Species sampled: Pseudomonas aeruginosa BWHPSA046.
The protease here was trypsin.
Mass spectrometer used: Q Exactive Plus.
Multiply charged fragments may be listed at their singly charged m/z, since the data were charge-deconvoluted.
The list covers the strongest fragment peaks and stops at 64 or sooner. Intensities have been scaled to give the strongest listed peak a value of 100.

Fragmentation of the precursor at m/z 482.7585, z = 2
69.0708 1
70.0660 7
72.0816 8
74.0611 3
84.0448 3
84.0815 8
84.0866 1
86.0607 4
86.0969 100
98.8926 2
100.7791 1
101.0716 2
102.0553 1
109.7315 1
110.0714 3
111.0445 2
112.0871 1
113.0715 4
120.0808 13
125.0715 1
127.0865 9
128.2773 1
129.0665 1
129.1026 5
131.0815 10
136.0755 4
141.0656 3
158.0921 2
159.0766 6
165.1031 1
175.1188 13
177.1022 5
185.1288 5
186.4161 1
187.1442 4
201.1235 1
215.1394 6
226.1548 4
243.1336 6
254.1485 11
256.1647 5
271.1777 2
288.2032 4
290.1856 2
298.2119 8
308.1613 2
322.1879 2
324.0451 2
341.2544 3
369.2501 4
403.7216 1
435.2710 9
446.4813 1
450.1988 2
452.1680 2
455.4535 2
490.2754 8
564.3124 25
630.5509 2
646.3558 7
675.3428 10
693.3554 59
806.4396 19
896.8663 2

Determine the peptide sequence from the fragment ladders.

Given a precursor m/z of 482.7585 and a charge of 2+, the neutral mass equals 963.502 Da.

y ions: C-terminus first, starting mass water plus a proton (19.018):
y1 175.1188: +156.1010 = R
y2 288.2032: +113.0844 = L/I
y3 435.2710: +147.0678 = F
y4 564.3124: +129.0414 = E
y5 693.3554: +129.0430 = E
y6 806.4396: +113.0842 = L/I
Intact peptide (MH+) less the final y ion: 158.07 = a gap, perhaps A + S, or G + T

These steps get as far as <158.07>LEEFLR, leaving the gaps open. I and L are not distinguished.

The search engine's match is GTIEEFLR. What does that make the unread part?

- GT: calculated 158.069, observed 158.07
The peptide's calculated mass is 963.503 Da.

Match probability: 99%
Identified fragments: 74.0611 -> immonium T; 84.0448 -> immonium E-H2O; 86.0969 -> immonium L/I; 102.0553 -> immonium E; 112.0871 -> immonium R-NH3; 120.0808 -> immonium F; 131.0815 -> a2; 141.0656 -> b2-H2O; 158.0921 -> y1-NH3; 159.0766 -> b2; 175.1188 -> y1; 187.1442 -> internal-TI-CO; 215.1394 -> internal-TI; 243.1336 -> internal-IE; 254.1485 -> b3-H2O; 271.1777 -> y2-NH3; 288.2032 -> y2; 403.7216 -> y6^2; 435.2710 -> y3; 564.3124 -> y4; 675.3428 -> y5-H2O; 693.3554 -> y5; 806.4396 -> y6